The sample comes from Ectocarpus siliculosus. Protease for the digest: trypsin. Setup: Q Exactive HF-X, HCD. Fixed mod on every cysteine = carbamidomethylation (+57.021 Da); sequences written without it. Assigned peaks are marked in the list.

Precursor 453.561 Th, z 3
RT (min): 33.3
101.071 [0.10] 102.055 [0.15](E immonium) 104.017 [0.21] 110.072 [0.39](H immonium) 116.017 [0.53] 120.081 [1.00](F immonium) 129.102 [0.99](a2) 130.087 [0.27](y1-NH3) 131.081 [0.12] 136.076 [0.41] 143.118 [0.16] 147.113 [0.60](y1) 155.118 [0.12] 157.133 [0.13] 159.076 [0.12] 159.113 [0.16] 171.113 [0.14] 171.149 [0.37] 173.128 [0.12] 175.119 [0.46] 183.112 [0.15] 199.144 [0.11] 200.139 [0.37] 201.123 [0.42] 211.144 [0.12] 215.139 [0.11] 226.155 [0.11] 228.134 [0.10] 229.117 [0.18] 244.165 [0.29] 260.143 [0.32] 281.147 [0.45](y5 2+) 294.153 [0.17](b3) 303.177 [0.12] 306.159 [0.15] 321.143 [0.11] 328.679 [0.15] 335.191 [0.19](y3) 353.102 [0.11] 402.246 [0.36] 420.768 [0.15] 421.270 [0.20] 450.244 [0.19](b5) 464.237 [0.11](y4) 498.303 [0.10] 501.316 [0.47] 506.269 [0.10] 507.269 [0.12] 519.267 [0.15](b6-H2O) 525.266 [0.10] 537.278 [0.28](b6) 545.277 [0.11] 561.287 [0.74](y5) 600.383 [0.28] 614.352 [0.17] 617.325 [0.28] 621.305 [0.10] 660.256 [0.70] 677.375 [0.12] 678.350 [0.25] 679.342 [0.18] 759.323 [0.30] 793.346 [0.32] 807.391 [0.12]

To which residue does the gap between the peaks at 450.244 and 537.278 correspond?
A gap of 87.034 fits serine (S), residue mass 87.032.

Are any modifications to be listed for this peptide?
The answer is no.

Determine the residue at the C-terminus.
It is lysine (K).

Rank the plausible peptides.
GVHGVSFNPESTK
Confidence: 0.99
Other candidates: -

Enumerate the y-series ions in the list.
y1, y3, y4 and y5.

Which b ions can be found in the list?
b3, b5 and b6.

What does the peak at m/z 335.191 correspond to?
The peak at m/z 335.191 is assigned to y3, which represents the last 3 residues (STK), charge 1+.